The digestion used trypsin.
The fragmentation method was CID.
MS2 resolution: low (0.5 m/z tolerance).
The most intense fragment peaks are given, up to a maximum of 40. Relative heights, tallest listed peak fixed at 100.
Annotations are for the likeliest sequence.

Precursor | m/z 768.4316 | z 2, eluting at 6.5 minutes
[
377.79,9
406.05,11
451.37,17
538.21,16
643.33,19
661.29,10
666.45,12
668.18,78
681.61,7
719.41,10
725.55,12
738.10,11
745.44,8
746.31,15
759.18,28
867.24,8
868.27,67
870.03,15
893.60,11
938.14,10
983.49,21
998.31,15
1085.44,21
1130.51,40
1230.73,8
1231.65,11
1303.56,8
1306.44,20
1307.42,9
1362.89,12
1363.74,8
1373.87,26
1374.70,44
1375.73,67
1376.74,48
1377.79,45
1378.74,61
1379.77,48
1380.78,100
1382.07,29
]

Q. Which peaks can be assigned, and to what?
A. y1 +K[iTRAQ8plex] at 451.37 | y2 +S at 538.21 | y3 +Q at 666.45 | y5 +TT at 868.27 | y6 +D at 983.49 | y7 +F at 1130.51 | b1 +[iTRAQ8plex]-T at 406.05 | b3 +FD at 668.18 | b6 +TTQ at 998.31 | b7 +S at 1085.44 | precursor-H2O^2+ at 759.18

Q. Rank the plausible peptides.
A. [iTRAQ8plex]-TFDTTQSK[iTRAQ8plex], probability 99%